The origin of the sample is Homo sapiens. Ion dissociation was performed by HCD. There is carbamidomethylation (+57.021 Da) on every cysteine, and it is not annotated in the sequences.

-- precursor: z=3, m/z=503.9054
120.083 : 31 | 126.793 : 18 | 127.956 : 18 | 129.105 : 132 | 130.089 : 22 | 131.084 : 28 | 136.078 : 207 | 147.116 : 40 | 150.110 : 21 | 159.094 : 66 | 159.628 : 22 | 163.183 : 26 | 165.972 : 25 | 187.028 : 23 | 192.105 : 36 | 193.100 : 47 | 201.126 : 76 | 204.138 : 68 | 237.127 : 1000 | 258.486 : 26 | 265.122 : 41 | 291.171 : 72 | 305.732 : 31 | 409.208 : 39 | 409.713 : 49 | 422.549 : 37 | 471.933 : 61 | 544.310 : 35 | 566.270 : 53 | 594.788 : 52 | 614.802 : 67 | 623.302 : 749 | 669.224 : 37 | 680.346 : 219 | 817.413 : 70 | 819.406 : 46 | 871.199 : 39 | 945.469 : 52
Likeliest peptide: TYGGWGAHGGGAFSGK (prob. 0.99)
Molecular formula: C68H92N20O20
Theoretical neutral mass: 1508.6797 Da
Mass error: +9.7 ppm
Cleavages seen: 8 of 15
Order taken from the database: T1-Y2, G4-W5, G6-A7, G9-F13
Interpreted peaks:
120.083 : 31 = imm. F | 126.793 : 18 = ? | 127.956 : 18 = ? | 129.105 : 132 = y1-H2O | 130.089 : 22 = y1-NH3 | 131.084 : 28 = ? | 136.078 : 207 = imm. Y | 147.116 : 40 = y1 | 150.110 : 21 = ? | 159.094 : 66 = imm. W | 159.628 : 22 = ? | 163.183 : 26 = ? | 165.972 : 25 = ? | 187.028 : 23 = ? | 192.105 : 36 = ? | 193.100 : 47 = ? | 201.126 : 76 = ? | 204.138 : 68 = y2 | 237.127 : 1000 = a2 | 258.486 : 26 = ? | 265.122 : 41 = b2 | 291.171 : 72 = y3 | 305.732 : 31 = ? | 409.208 : 39 = y9++ | 409.713 : 49 = ? | 422.549 : 37 = ? | 471.933 : 61 = ? | 544.310 : 35 = ? | 566.270 : 53 = ? | 594.788 : 52 = y13++ | 614.802 : 67 = ? | 623.302 : 749 = y14++ | 669.224 : 37 = ? | 680.346 : 219 = y8 | 817.413 : 70 = y9 | 819.406 : 46 = ? | 871.199 : 39 = ? | 945.469 : 52 = y11